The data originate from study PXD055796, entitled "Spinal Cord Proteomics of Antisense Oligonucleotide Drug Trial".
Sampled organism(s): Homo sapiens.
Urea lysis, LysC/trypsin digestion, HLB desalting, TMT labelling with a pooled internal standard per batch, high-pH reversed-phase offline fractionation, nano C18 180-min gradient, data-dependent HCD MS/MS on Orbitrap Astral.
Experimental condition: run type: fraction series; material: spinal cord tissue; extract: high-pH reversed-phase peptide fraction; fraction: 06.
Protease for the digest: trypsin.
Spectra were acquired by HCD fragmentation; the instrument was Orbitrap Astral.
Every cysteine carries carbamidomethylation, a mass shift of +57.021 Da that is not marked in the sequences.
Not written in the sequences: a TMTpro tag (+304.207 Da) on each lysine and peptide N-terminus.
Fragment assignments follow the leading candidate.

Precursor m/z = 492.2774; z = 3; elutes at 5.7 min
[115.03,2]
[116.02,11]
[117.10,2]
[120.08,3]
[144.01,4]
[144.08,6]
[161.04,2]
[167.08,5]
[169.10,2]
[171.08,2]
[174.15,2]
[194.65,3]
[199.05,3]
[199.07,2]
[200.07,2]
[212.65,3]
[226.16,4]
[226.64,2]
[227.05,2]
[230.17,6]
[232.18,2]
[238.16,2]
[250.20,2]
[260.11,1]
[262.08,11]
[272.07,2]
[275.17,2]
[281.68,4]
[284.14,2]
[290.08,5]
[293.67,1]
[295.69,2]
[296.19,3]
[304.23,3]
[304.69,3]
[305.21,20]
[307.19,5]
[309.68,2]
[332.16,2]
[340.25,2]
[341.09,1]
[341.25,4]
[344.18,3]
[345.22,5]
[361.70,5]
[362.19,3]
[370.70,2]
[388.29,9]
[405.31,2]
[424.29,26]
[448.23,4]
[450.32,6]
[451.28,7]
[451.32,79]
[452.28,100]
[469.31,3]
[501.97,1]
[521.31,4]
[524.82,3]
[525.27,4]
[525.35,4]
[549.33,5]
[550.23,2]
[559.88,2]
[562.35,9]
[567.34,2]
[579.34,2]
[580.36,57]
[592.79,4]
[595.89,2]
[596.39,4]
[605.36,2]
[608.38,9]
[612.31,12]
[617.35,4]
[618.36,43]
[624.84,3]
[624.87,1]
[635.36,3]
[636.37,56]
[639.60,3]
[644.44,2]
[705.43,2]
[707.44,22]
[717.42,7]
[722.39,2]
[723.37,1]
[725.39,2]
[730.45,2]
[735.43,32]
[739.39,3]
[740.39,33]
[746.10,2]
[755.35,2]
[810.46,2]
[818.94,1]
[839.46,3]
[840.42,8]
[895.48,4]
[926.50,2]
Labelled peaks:
451.32  y1 +K
226.16  y1²⁺
580.36  y2 +E
740.39  y3 +C
370.70  y3²⁺
839.46  y4 +V
926.50  y5 +S
452.28  b1 +F
549.33  b2 +P
636.37  b3 +S
735.43  b4 +V
895.48  b5 +C
562.35  y2-H2O
281.68  y2-H2O²⁺
722.39  y3-H2O
723.37  y3-NH3
361.70  y3-H2O²⁺
362.19  y3-NH3²⁺
618.36  b3-H2O
717.42  b4-H2O
424.29  a1
608.38  a3
707.44  a4
260.11  internal VC
262.08  internal CE-CO
272.07  internal CE-H2O
290.08  internal CE
120.08  immonium F
305.21  whole tag
Matches:
- FPSVCEK, very high, 99%
Mods: only the fixed ones
Molecular formula: C54[13C]14H109N11[15N]4O18S
Calculated mass: 1473.8147 Da
Matched intensity: 71%
Cleavages seen: 6 of 6
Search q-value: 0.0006
Protein match: Myoferlin (MYOF, Q9NZM1)
Species: Homo sapiens
Precursor neutral mass: 1473.810 Da
Stretches of unproven order: none